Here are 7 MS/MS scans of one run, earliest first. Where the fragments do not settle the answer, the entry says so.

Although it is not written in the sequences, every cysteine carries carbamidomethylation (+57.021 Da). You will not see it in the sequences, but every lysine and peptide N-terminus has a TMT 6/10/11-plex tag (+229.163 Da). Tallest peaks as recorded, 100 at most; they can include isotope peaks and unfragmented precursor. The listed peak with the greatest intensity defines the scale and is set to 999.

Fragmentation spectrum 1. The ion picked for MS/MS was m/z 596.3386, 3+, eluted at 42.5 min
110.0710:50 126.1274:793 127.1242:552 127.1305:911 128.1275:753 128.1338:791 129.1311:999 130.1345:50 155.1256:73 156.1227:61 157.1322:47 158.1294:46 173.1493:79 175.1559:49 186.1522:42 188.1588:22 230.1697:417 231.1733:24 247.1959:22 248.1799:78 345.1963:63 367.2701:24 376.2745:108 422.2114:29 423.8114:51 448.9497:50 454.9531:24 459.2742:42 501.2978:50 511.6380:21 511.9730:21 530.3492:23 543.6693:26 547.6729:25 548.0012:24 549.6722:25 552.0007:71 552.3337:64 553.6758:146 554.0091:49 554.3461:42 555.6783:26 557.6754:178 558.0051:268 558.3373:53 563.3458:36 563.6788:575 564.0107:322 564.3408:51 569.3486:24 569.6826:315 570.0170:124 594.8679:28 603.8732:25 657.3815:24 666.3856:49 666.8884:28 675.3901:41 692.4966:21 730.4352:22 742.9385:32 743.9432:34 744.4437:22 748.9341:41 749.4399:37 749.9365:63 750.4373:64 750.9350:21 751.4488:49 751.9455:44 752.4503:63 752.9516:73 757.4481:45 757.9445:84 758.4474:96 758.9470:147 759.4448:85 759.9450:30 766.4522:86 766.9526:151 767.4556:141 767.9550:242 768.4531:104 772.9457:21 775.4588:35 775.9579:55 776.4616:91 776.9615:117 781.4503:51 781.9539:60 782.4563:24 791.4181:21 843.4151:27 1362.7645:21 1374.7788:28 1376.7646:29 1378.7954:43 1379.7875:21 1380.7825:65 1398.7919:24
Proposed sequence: DREGSS(+79.97)LKK
Estimated probability: 98%
Precursor error: -1.1 ppm
Backbone bonds with an ion: 5 of 8
Annotated peaks: y1 at 376.2745, y2++ at 367.2701, y3++ at 423.8114, b1 at 345.1963, b2 at 501.2978, y6-H3PO4++ at 530.3492, b6-H3PO4 at 843.4151, b6-H3PO4++ at 422.2114, b8-H3PO4++ at 657.3815, precursor-H3PO4+++ at 563.6788, tag ion at 230.1697, reporter at 126.1274, reporter at 127.1242, reporter at 127.1305, reporter at 128.1275, reporter at 128.1338, reporter at 129.1311, reporter at 130.1345, tag ion iso1 at 231.1733, precursor-H3PO4+++ iso1 at 564.0107, precursor-H3PO4+++ iso2 at 564.3408

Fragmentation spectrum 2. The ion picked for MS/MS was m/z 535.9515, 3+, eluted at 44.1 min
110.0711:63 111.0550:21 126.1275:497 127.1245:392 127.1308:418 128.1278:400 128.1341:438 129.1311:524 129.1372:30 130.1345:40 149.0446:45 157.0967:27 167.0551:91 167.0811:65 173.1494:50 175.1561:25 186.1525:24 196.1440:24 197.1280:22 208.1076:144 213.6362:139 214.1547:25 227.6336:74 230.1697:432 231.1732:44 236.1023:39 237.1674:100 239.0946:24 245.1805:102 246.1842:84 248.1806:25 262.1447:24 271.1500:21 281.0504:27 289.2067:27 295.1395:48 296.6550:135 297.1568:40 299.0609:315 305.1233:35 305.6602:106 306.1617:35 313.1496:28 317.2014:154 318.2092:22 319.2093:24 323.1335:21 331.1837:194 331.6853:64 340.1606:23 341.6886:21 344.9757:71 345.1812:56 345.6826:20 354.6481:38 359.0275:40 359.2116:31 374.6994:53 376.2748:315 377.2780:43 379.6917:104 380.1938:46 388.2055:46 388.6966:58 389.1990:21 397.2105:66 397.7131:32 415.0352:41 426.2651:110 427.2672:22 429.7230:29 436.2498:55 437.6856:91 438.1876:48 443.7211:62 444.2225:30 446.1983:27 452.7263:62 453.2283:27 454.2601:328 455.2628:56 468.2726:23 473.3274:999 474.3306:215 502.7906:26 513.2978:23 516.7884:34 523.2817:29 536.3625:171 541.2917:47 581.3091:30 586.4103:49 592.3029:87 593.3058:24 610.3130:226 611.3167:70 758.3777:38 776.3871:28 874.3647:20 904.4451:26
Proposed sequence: SHSS(+79.97)PSQIPK
Estimated probability: 98%
Precursor error: -0.2 ppm
Backbone bonds with an ion: 7 of 9
Annotated peaks: y1 at 376.2748, y2 at 473.3274, y2++ at 237.1674, y3 at 586.4103, b1 at 317.2014, b2 at 454.2601, b2++ at 227.6336, b3 at 541.2917, b3++ at 271.1500, b4++ at 354.6481, b2-H2O at 436.2498, b3-H2O at 523.2817, b3-H2O++ at 262.1447, b4-H3PO4 at 610.3130, b4-H3PO4++ at 305.6602, b6-H2O at 874.3647, b6-H2O++ at 437.6856, a1 at 289.2067, a2 at 426.2651, a3 at 513.2978, int PSQ-H2O at 295.1395, int PSQ at 313.1496, Imm-H at 110.0711, tag ion at 230.1697, reporter at 126.1275, reporter at 127.1245, reporter at 127.1308, reporter at 128.1278, reporter at 128.1341, reporter at 129.1311, reporter at 129.1372, reporter at 130.1345, tag ion iso1 at 231.1732, b4-H3PO4++ iso1 at 306.1617, y1 iso1 at 377.2780, a2 iso1 at 427.2672, b6-H2O++ iso1 at 438.1876, b2 iso1 at 455.2628, y2 iso1 at 474.3306, b4-H3PO4 iso1 at 611.3167

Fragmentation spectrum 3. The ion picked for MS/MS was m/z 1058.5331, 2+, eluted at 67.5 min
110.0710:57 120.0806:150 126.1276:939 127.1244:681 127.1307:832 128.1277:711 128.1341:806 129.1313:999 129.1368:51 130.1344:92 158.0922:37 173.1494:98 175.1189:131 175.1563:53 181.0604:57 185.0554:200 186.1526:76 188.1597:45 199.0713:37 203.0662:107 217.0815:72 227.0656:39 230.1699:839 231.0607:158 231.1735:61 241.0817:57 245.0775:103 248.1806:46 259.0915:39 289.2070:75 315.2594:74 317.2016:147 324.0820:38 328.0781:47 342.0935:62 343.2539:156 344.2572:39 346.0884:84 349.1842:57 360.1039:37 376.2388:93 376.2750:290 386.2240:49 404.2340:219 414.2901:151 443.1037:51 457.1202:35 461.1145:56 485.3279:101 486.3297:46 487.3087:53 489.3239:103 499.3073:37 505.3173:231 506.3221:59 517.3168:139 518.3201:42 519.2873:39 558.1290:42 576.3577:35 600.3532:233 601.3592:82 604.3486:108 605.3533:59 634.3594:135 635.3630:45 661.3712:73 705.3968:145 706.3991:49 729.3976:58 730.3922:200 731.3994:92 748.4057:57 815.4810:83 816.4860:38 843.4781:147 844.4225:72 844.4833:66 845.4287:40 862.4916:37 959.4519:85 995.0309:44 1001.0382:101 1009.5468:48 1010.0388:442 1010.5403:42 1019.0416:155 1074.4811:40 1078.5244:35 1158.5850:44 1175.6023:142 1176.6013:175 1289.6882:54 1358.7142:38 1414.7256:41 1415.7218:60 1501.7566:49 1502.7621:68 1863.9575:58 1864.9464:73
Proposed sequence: SSISGS(+79.97)LPSSGSLQAVSSR
Estimated probability: 95%
Precursor error: +4.9 ppm
Backbone bonds with an ion: 9 of 18
Annotated peaks: y1 at 175.1189, y3 at 349.1842, y5 at 519.2873, y12 at 1175.6023, b1 at 317.2016, b2 at 404.2340, b3 at 517.3168, b4 at 604.3486, b5 at 661.3712, y1-NH3 at 158.0922, y15-H3PO4 at 1414.7256, y16-H3PO4 at 1501.7566, b2-H2O at 386.2240, b3-H2O at 499.3073, b6-H3PO4 at 730.3922, b7-H3PO4 at 843.4781, a1 at 289.2070, a2 at 376.2388, a3 at 489.3239, a4 at 576.3577, precursor-H3PO4++ at 1009.5468, tag ion at 230.1699, reporter at 126.1276, reporter at 127.1244, reporter at 127.1307, reporter at 128.1277, reporter at 128.1341, reporter at 129.1313, reporter at 129.1368, reporter at 130.1344, tag ion iso1 at 231.1735, b3 iso1 at 518.3201, b4 iso1 at 605.3533, b6-H3PO4 iso1 at 731.3994, b7-H3PO4 iso1 at 844.4833, y12 iso1 at 1176.6013, y15-H3PO4 iso1 at 1415.7218, y16-H3PO4 iso1 at 1502.7621

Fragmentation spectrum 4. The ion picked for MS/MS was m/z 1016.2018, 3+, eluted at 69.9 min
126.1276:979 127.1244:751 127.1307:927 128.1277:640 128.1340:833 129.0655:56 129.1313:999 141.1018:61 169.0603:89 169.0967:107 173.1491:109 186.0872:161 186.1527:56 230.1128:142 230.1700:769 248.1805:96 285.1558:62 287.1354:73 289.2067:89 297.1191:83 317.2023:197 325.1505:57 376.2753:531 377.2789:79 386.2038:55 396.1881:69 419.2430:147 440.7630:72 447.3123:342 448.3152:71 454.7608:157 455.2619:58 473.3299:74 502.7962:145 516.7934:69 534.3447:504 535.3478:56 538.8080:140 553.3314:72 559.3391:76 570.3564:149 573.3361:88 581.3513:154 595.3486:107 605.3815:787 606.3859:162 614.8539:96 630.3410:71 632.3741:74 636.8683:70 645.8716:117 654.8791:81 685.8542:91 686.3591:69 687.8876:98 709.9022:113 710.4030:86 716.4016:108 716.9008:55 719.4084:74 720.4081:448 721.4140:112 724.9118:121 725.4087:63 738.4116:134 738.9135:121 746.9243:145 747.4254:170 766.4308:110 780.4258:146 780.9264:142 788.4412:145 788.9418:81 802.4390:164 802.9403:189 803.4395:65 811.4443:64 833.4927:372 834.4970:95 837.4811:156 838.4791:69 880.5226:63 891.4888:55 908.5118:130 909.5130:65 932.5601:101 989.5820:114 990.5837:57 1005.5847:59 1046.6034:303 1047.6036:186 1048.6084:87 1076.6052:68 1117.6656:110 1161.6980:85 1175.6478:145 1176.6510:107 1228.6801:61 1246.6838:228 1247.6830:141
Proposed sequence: SPRPTS(+79.97)APAITQGQVAEGGVLDASAK
Estimated probability: 75%
Alternative assignments: SPRPT(+79.97)SAPAITQGQVAEGGVLDASAK, probability 20%
Annotated peaks under the best match: y1 at 376.2753, y2 at 447.3123, y3 at 534.3447, y4 at 605.3815, y5 at 720.4081, y6 at 833.4927, y7 at 932.5601, y8 at 989.5820, y9 at 1046.6034, y10 at 1175.6478, y11 at 1246.6838, b1 at 317.2023, b3 at 570.3564, y11-H2O at 1228.6801, b3-NH3 at 553.3314, b6-H3PO4 at 837.4811, b6-H3PO4++ at 419.2430, b7-H3PO4 at 908.5118, b7-H3PO4++ at 454.7608, b9-H3PO4 at 1076.6052, b9-H3PO4++ at 538.8080, b10-H3PO4++ at 595.3486, b11-H3PO4++ at 645.8716, b11-H2O++ at 685.8542, b12-H3PO4++ at 709.9022, b13-H3PO4++ at 738.4116, b14-H3PO4++ at 802.4390, a1 at 289.2067, int AP-CO at 141.1018, int AP at 169.0967, int QG at 186.0872, int TQ at 230.1128, int GQV at 285.1558, int TQG at 287.1354, tag ion at 230.1700, reporter at 126.1276, reporter at 127.1244, reporter at 127.1307, reporter at 128.1277, reporter at 128.1340, reporter at 129.1313, y1 iso1 at 377.2789, y2 iso1 at 448.3152, b7-H3PO4++ iso1 at 455.2619, y3 iso1 at 535.3478, y4 iso1 at 606.3859, b11-H2O++ iso1 at 686.3591, b12-H3PO4++ iso1 at 710.4030, y5 iso1 at 721.4140, b13-H3PO4++ iso1 at 738.9135, b14-H3PO4++ iso1 at 802.9403, b14-H3PO4++ iso2 at 803.4395, y6 iso1 at 834.4970, b6-H3PO4 iso1 at 838.4791, b7-H3PO4 iso1 at 909.5130, y8 iso1 at 990.5837, y9 iso1 at 1047.6036, y9 iso2 at 1048.6084, y10 iso1 at 1176.6510, y11 iso1 at 1247.6830

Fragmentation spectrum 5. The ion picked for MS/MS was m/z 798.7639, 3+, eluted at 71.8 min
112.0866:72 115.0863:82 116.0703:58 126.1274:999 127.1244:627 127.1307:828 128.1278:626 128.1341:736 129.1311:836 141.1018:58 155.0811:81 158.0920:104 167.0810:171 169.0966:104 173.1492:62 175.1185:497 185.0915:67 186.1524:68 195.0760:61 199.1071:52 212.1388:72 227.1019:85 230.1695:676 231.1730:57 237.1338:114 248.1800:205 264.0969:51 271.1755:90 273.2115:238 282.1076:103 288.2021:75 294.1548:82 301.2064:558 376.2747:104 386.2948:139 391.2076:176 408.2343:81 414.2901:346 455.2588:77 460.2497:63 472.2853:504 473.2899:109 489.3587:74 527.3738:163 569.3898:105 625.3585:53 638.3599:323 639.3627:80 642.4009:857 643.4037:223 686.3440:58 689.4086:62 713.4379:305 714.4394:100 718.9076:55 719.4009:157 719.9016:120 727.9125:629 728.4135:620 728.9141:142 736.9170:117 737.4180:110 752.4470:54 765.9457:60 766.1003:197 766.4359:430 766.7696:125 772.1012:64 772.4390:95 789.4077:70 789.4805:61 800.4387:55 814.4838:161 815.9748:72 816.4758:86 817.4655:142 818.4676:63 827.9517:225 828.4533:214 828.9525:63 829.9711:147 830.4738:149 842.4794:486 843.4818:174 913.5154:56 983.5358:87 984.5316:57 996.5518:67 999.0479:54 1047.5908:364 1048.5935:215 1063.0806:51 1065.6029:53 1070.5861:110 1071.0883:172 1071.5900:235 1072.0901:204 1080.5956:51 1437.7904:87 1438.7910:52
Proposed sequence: AILDAEPGPRPALQPS(+79.97)PSIR
Estimated probability: 99%
Precursor error: +1.2 ppm
Backbone bonds with an ion: 13 of 19
Annotated peaks: y1 at 175.1185, y2 at 288.2021, y4 at 472.2853, b1 at 301.2064, b2 at 414.2901, b3 at 527.3738, b4 at 642.4009, b5 at 713.4379, b6 at 842.4794, b8 at 996.5518, b10++ at 625.3585, b13++ at 765.9457, b14++ at 829.9711, y1-NH3 at 158.0920, y2-NH3 at 271.1755, y4-NH3 at 455.2588, y6-H3PO4 at 638.3599, y10-H3PO4 at 1047.5908, y14-H3PO4++ at 727.9125, y16-H3PO4++ at 827.9517, a1 at 273.2115, a2 at 386.2948, a6 at 814.4838, precursor-H3PO4+++ at 766.1003, int PA-CO at 141.1018, int PG at 155.0811, int PS-H2O at 167.0810, int PA at 169.0966, int PS at 185.0915, int EP-CO at 199.1071, int EP at 227.1019, int PGPR at 408.2343, Imm-R-NH3 at 112.0866, tag ion at 230.1695, reporter at 126.1274, reporter at 127.1244, reporter at 127.1307, reporter at 128.1278, reporter at 128.1341, reporter at 129.1311, tag ion iso1 at 231.1730, y4 iso1 at 473.2899, y6-H3PO4 iso1 at 639.3627, b4 iso1 at 643.4037, b5 iso1 at 714.4394, y14-H3PO4++ iso1 at 728.4135, y14-H3PO4++ iso2 at 728.9141, precursor-H3PO4+++ iso1 at 766.4359, precursor-H3PO4+++ iso2 at 766.7696, y16-H3PO4++ iso1 at 828.4533, y16-H3PO4++ iso2 at 828.9525, b14++ iso1 at 830.4738, b6 iso1 at 843.4818, y10-H3PO4 iso1 at 1048.5935

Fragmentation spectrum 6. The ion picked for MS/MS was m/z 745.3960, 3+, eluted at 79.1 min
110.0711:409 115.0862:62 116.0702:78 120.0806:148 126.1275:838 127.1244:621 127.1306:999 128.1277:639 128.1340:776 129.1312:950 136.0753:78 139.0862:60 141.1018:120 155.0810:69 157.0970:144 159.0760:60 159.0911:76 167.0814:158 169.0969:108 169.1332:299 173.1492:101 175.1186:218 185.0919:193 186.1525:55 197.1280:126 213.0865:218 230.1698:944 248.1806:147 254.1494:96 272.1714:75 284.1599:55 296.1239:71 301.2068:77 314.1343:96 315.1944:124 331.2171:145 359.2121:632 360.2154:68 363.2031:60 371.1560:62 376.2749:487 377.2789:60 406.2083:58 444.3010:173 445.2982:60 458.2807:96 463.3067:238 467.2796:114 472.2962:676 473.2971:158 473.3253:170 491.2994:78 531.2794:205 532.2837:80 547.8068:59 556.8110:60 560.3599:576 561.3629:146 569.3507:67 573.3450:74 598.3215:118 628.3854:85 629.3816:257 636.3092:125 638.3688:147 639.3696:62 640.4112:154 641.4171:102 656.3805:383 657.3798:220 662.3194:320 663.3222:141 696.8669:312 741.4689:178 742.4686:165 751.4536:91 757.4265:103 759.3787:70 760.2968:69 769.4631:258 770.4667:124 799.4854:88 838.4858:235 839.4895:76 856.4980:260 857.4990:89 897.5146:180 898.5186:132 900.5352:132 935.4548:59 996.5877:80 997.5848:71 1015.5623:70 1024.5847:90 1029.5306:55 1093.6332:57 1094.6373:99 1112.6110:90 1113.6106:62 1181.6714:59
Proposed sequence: ELPSLSPAPDTGLS(+79.97)PSK
Estimated probability: 98%
Precursor error: +0.6 ppm
Backbone bonds with an ion: 10 of 16
Annotated peaks: y1 at 376.2749, y2 at 463.3067, y3 at 560.3599, b1 at 359.2121, b2 at 472.2962, b3 at 569.3507, b4 at 656.3805, b5 at 769.4631, b6 at 856.4980, b8 at 1024.5847, y2-H2O at 445.2982, y3-NH3++ at 272.1714, y4-H3PO4 at 629.3816, y4-H3PO4++ at 315.1944, y6-H3PO4 at 799.4854, y7-H3PO4 at 900.5352, y8-H3PO4 at 1015.5623, y9-H3PO4 at 1112.6110, y9-H3PO4++ at 556.8110, b4-H2O at 638.3688, b5-H2O at 751.4536, b6-H2O at 838.4858, a1 at 331.2171, a2 at 444.3010, a4 at 628.3854, a5 at 741.4689, a8 at 996.5877, int PDT-H2O at 296.1239, int PDT at 314.1343, int PDTG at 371.1560, tag ion at 230.1698, reporter at 126.1275, reporter at 127.1244, reporter at 127.1306, reporter at 128.1277, reporter at 128.1340, reporter at 129.1312, b1 iso1 at 360.2154, y1 iso1 at 377.2789, b2 iso1 at 473.2971, y3 iso1 at 561.3629, b4-H2O iso1 at 639.3696, b4 iso1 at 657.3798, a5 iso1 at 742.4686, b5 iso1 at 770.4667, b6-H2O iso1 at 839.4895, b6 iso1 at 857.4990, a8 iso1 at 997.5848, y9-H3PO4 iso1 at 1113.6106

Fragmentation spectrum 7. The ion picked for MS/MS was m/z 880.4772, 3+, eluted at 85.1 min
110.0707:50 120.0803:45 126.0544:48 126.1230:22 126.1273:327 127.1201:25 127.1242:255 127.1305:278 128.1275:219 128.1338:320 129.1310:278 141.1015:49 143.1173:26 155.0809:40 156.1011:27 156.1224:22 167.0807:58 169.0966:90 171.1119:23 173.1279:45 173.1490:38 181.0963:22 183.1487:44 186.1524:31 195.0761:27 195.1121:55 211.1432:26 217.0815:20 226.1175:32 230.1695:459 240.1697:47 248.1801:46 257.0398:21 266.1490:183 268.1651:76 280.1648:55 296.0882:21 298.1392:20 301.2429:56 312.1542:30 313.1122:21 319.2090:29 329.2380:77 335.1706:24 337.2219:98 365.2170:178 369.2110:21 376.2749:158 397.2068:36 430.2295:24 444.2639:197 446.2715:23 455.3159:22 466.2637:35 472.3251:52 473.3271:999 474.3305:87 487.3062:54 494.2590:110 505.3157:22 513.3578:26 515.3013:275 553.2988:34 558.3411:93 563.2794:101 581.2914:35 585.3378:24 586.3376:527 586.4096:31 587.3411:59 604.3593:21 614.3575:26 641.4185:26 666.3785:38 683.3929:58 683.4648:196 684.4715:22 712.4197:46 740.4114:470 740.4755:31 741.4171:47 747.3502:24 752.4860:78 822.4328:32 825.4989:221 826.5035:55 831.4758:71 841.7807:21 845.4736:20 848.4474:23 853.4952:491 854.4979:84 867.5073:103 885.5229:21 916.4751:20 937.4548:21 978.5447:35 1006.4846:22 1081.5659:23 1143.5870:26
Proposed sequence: VDAAPGIPPAVESIQDS(+79.97)PLPK
Estimated probability: 90%
Alternative assignments: VDAAPGIPPAVES(+79.97)IQDSPLPK, probability 10%
Precursor error: +2.8 ppm
Backbone bonds with an ion: 11 of 20
Annotated peaks under the best match: y1 at 376.2749, y2 at 473.3271, y3 at 586.4096, y4 at 683.4648, b1 at 329.2380, b2 at 444.2639, b3 at 515.3013, b4 at 586.3376, b5 at 683.3929, b6 at 740.4114, b7 at 853.4952, y2-H2O at 455.3159, y5-H3PO4 at 752.4860, y6-H3PO4 at 867.5073, y17-H3PO4++ at 978.5447, a1 at 301.2429, a3 at 487.3062, a4 at 558.3411, a6 at 712.4197, a7 at 825.4989, int AP-CO at 141.1015, int GI-CO at 143.1173, int PG at 155.0809, int AP at 169.0966, int GI at 171.1119, int IP-CO at 183.1487, int PP at 195.1121, int IP at 211.1432, int ES at 217.0815, int APG at 226.1175, int PPA at 266.1490, int PGI at 268.1651, int PGIP at 365.2170, int PAVE at 397.2068, int PPAVE at 494.2590, int PPAVES at 581.2914, tag ion at 230.1695, reporter at 126.1230, reporter at 126.1273, reporter at 127.1201, reporter at 127.1242, reporter at 127.1305, reporter at 128.1275, reporter at 128.1338, reporter at 129.1310, y2 iso1 at 474.3305, b4 iso1 at 587.3411, y4 iso1 at 684.4715, b6 iso1 at 741.4171, a7 iso1 at 826.5035, b7 iso1 at 854.4979

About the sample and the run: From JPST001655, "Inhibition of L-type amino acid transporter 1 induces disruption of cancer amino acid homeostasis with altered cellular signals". The sample derives from Homo sapiens. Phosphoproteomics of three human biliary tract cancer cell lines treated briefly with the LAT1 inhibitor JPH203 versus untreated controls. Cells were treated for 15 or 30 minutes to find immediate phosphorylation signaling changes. Sample details: material: biliary tract cancer cells; strain: KKU-100; time: 15 min; extract: Fe(III)-IMAC phosphopeptide enrichment. Digest: trypsin. The peptides were measured on Q Exactive.